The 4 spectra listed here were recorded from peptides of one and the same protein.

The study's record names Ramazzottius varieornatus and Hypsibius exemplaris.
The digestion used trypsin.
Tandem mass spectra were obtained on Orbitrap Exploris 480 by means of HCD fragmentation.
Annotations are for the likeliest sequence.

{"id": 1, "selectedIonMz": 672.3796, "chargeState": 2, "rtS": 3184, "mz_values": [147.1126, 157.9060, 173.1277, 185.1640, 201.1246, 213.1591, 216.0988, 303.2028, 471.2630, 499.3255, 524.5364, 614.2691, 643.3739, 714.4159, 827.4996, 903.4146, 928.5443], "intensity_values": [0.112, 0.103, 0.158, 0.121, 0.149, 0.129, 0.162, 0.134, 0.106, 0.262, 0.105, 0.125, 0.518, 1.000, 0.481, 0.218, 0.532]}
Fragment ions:
714.42	y8
928.54	y10
643.37	y7
827.50	y9
499.33	y5
216.10	internal-SQ
173.13	a2
201.12	b2
303.20	y3
147.11	y1
Assignment: LSSQTIAGSPVGVK
Confidence in the match: 0.99

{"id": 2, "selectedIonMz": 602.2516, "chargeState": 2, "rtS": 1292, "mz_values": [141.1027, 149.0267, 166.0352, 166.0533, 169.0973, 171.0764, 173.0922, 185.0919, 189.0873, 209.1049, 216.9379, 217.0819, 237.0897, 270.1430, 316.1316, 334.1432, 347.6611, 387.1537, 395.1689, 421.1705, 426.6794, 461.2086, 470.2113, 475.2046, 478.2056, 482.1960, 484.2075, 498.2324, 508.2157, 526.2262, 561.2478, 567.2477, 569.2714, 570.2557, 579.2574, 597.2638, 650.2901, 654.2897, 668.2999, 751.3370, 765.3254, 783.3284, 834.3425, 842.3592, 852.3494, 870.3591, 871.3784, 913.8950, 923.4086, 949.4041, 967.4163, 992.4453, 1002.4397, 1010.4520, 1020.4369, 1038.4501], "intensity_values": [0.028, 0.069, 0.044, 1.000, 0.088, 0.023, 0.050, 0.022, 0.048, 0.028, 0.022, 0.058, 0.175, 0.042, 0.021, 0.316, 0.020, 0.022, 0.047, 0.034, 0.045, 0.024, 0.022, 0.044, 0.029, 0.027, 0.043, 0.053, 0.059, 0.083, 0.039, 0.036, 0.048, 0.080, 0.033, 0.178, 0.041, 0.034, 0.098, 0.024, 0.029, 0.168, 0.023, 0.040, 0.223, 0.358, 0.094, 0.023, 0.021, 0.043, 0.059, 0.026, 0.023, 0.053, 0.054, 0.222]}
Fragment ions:
166.05	y1
870.36	b9
334.14	y3
852.35	b9-H2O
1038.45	b11
597.26	b6
237.09	y2
783.33	b8
668.30	b7
169.10	internal-PA
526.23	b5
570.26	p-CH4SO++
967.42	b10
508.22	b5-H2O
217.08	b2
1020.44	b11-H2O
1010.45	a11
498.23	a5
173.09	y2-CH4SO
569.27	a6
189.09	a2
395.17	internal-HAAD
426.68	b9-H2O++
475.20	b10-H2O++
949.40	b10-H2O
484.21	b10++
270.14	y3-CH4SO
650.29	b7-H2O
842.36	a9
421.17	y4
579.26	b6-H2O
141.10	internal-PA-CO
209.10	internal-HA
751.34	y8-CH4SO
185.09	internal-SP
316.13	y3-H2O
Assignment: TDATHAADSPAM(ox)
Confidence in the match: 0.99

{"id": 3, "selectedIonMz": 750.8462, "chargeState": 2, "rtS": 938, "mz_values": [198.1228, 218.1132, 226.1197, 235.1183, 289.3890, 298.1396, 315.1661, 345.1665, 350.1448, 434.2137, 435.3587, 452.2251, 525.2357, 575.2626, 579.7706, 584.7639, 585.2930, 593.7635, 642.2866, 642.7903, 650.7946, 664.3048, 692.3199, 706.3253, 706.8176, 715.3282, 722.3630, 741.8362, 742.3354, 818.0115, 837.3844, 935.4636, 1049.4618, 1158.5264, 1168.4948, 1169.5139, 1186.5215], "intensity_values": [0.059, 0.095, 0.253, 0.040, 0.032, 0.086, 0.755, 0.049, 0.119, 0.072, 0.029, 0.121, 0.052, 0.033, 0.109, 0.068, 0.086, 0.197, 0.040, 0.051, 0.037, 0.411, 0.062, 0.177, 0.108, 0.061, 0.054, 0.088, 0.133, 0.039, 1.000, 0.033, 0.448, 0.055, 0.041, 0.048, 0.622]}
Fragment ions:
837.38	b7
315.17	y3
1186.52	b10
1049.46	b9
664.30	y6
226.12	internal-PQ
593.76	b10++
706.33	b12++
742.34	p-NH3++
452.23	y4
350.14	internal-HDP
218.11	y2
741.84	p-H2O++
585.29	b5
298.14	y3-NH3
434.21	y4-H2O
584.76	b10-H2O++
198.12	internal-PQ-CO
1158.53	a10
722.36	b6
525.24	b9++
642.79	b11++ M+1
235.12	internal-HP
642.29	b11++
Assignment: VREAEHDPDHPQA
Confidence in the match: 0.99

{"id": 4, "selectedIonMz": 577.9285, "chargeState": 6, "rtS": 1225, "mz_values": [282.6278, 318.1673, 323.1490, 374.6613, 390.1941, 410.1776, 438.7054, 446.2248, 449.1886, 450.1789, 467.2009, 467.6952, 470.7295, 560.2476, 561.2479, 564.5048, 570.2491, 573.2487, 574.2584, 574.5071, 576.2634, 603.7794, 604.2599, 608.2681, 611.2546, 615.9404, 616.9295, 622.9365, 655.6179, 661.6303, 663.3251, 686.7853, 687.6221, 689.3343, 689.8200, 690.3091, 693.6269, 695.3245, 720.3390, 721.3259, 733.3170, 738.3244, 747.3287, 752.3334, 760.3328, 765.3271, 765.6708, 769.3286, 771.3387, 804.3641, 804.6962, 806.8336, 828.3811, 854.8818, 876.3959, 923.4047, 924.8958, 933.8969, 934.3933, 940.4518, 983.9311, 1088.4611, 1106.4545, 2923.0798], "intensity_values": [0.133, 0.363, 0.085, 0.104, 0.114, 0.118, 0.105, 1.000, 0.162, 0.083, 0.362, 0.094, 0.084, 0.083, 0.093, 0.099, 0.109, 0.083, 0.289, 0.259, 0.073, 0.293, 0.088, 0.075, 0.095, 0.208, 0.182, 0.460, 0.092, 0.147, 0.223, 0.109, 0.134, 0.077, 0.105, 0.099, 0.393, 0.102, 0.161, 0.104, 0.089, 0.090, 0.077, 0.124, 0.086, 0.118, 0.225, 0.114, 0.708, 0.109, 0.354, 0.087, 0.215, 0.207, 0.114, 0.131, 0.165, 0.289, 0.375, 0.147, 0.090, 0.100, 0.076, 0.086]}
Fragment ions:
446.22	y4
771.34	y22+++
467.20	b5
603.78	y10++
663.33	b7
615.94	y17+++
854.88	y16++
449.19	b5-H2O
720.34	b8
661.63	y18+++
940.45	y8
282.63	b6++
923.40	y17++
752.33	y21+++
410.18	b4
876.40	b10-H2O
570.25	y16+++
804.36	y23+++
689.82	y12++
438.71	b10-H2O++
695.32	y19+++
690.31	b16++
561.25	y5
738.32	y13-H2O++
733.32	y20+++
323.15	b3
470.73	y8++
450.18	b5-NH3
689.33	y6
747.33	y13++
Assignment: ANHSGPVGSSSAVGGNTHHGSADATHEHNKDPDSK
Confidence in the match: 0.99

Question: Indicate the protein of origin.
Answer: Uncharacterized protein (RvY_00942-1, A0A1D1UEJ7, Ramazzottius varieornatus).

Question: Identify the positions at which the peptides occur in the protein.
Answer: VREAEHDPDHPQA (65-77), TDATHAADSPAM (91-102), LSSQTIAGSPVGVK (189-202), ANHSGPVGSSSAVGGNTHHGSADATHEHNKDPDSK (208-242).

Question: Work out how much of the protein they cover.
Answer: Sequence coverage is 28% (74 of 267 residues).